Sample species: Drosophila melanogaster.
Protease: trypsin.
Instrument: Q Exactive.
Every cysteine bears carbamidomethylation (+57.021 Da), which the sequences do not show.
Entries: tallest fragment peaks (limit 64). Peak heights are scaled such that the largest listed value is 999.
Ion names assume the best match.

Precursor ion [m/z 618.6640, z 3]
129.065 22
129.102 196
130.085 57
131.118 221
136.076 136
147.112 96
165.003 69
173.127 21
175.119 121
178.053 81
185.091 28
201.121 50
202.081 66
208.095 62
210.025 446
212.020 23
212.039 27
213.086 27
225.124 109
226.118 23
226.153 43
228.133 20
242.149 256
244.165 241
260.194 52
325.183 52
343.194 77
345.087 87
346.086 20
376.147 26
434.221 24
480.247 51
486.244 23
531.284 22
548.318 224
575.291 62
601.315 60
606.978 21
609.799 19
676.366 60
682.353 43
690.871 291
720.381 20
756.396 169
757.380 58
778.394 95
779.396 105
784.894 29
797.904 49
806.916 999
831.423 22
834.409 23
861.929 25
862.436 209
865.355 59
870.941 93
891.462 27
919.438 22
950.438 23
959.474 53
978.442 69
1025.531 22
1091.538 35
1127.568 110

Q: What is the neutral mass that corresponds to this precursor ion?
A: Taking the proton mass 1.00728 off the m/z and then multiplying by 3 gives 1852.970 Da.

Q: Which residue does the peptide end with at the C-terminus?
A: Residue: arginine (R).

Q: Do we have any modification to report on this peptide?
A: No, none to report.

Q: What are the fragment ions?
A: 175.119 [y1+], 548.318 [y4+], 676.366 [y5+], 862.436 [y7+], 480.247 [y8++], 1127.568 [y10+], 690.871 [y12++], 756.396 [y13++], 806.916 [y14++], 870.941 [y15++], 242.149 [b2+], 343.194 [b3+], 531.284 [y4-NH3+], 682.353 [y12-NH3++], 797.904 [y14-H2O++], 861.929 [y15-H2O++], 225.124 [b2-NH3+], 325.183 [b3-H2O+], 831.423 [b15-H2O++], 226.118 [QP internal], 486.244 [TMPR internal], 136.076 [immonium Y]

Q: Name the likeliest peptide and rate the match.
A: LQTMPRPAPGEQPLYR
P(correct): 99%

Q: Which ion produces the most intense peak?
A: That's y14++ at m/z 806.916, in other words the last 14 residues (TMPRPAPGEQPLYR), charge 2+.